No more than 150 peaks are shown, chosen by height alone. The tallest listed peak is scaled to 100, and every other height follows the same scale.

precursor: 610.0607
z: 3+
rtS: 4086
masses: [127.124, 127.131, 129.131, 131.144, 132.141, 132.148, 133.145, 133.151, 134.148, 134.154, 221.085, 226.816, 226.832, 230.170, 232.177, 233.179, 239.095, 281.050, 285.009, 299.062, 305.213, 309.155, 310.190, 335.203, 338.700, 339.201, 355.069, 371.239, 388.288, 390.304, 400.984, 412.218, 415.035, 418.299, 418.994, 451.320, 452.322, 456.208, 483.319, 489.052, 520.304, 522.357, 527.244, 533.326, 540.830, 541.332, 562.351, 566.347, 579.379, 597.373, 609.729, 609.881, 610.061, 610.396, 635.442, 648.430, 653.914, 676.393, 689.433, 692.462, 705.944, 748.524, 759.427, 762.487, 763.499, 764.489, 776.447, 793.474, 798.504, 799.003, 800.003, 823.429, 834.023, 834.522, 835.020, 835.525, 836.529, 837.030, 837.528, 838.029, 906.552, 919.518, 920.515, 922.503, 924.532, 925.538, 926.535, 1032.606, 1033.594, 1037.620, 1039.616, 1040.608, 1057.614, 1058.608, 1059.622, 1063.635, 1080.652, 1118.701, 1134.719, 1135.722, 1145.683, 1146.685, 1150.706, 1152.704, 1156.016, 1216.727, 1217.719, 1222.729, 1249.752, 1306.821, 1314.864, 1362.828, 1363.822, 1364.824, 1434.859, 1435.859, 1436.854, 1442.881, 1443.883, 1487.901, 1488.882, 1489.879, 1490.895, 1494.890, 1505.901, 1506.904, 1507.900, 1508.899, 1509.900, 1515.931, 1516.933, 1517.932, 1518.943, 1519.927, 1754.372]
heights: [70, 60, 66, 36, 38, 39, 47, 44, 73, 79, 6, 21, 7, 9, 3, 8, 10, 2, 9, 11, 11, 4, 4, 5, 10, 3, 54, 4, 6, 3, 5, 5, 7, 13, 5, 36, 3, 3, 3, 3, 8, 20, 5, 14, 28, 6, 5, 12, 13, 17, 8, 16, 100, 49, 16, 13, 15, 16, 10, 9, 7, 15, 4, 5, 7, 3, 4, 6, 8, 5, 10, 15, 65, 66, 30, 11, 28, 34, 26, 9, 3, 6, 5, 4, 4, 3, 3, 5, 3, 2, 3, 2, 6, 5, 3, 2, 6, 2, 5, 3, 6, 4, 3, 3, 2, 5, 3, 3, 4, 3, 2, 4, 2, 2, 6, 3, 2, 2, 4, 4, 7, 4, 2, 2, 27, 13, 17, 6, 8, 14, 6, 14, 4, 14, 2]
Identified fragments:
127.124: reporter
127.131: reporter
129.131: reporter
131.144: reporter
132.141: reporter
132.148: reporter
133.145: reporter
133.151: reporter
134.148: reporter
134.154: reporter
305.213: tag ion
390.304: a1
418.299: b1
451.320: y1
452.322: y1 13C
483.319: b3(2+)
522.357: y2
533.326: b2
540.830: b4(2+)
541.332: b4(2+) 13C
597.373: b5(2+)
610.061: parent(3+)
610.396: parent(3+) 13C
635.442: y3
648.430: y6(2+)
653.914: b6(2+)
689.433: b7(2+)
705.944: y7(2+)
748.524: y4
776.447: int DK[TMTpro]DL
1063.635: b4-NH3
1080.652: b4
1306.821: b6
Proposed peptide: [TMTpro]-IDK[TMTpro]DLLAK[TMTpro] 99%
Molecular formula: C65[13C]21H149N13[15N]6O22; Calculated mass: 1827.1651 Da; Error: -2.6 ppm; Intensity explained: 51%; Taxon: Bdellovibrio bacteriovorus; Measured neutral mass: 1827.160 Da; Order not fixed by the main ion series: none
Further peaks fit a co-eluting peptide: [TMTpro]-SQVGM[Oxidation]VLNLDK[TMTpro] (3+), giving b2 520.304, y2 566.347, b4 676.393, y4 793.474, b5 823.429, y5 906.552, b6 922.503

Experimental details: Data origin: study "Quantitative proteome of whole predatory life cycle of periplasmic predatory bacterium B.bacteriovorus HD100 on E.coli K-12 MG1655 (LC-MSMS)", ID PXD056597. The sample was prepared from Bdellovibrio bacteriovorus HD100. Recorded for this sample: strain: HD100 and K-12 MG1655; material: cell pellet; genotype: wild type; medium: Ca/HEPES buffer. Digestion enzyme: trypsin. Measurements were performed with Orbitrap Fusion Lumos as the instrument.